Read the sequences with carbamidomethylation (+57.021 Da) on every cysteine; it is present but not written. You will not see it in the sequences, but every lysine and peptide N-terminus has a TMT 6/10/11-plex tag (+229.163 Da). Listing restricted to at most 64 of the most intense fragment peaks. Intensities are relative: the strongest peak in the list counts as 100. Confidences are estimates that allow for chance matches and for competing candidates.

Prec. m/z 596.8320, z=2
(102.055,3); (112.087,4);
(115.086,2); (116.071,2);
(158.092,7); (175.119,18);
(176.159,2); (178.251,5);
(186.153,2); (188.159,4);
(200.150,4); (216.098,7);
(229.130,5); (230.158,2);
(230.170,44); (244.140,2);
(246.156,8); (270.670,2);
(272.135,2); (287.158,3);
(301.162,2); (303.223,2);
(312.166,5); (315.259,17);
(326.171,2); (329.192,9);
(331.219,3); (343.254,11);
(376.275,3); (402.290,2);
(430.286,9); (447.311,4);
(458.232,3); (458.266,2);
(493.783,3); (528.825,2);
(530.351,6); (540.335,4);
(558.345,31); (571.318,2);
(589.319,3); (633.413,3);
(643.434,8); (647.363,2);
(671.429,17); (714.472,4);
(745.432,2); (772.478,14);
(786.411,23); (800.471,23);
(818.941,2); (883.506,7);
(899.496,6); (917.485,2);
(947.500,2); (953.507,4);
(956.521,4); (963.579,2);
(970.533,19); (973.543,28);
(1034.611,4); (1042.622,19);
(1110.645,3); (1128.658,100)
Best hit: ISQLEM(+15.99)AR (prob. 0.99)
PTMs: oxidation on M6 | Intensity explained: 50% | Cleavages seen: 7 of 7 | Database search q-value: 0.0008
Fragment annotation: 175.119 is y1 | 246.156 is y2 | 343.254 is b1 | 430.286 is b2 | 558.345 is b3 | 671.429 is b4 | 800.471 is b5 | 947.500 is b6 | 158.092 is y1-NH3 | 229.130 is y2-NH3 | 329.192 is y3-CH4SO | 571.318 is y5-CH4SO | 786.411 is y7-CH4SO | 540.335 is b3-H2O | 883.506 is b6-CH4SO | 315.259 is a1 | 402.290 is a2 | 530.351 is a3 | 643.434 is a4 | 772.478 is a5 | 102.055 is E immonium | 112.087 is R-NH3 immonium | 230.170 is intact tag

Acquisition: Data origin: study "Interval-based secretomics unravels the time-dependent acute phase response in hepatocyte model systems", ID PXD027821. Sample origin: Homo sapiens. Proteins were cut into peptides with trypsin. Data were collected on Q Exactive.